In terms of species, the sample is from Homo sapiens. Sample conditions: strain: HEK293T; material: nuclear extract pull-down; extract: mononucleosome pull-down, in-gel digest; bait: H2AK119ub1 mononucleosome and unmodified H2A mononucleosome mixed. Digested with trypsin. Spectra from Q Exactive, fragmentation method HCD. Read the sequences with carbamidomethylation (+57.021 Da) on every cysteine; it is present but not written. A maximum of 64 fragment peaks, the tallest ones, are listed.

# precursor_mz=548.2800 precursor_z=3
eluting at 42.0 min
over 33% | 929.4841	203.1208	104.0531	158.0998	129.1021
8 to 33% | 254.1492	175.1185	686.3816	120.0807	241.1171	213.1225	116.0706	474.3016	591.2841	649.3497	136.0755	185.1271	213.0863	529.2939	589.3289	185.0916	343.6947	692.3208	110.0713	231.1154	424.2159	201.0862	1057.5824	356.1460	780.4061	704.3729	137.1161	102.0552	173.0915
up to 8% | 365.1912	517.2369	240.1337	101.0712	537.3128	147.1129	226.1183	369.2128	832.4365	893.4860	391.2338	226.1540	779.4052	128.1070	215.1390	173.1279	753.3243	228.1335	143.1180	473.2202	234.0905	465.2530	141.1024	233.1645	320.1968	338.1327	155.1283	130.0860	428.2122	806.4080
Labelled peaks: 101.07 imm. Q; 104.05 imm. M; 175.12 y(1); 203.12 a(2); 231.12 b(2); 338.13 internal DPE(me)-H2O; 356.15 internal DPE(me); 369.21 internal PE(me)K; 517.24 y(4)-NH3; 529.29 y(9)²⁺; 591.28 y(5); 649.35 y(11)²⁺; 704.37 y(6); 832.44 y(7); 929.48 y(8); 1057.58 y(9)
Call: MVDPE(me)KPQLGMIDR (probable)
Modified residues: methylation on E5 | Chemical formula: C70H119N19O22S2 | Calculated mass: 1641.8218 Da | Mass error: -2.2 ppm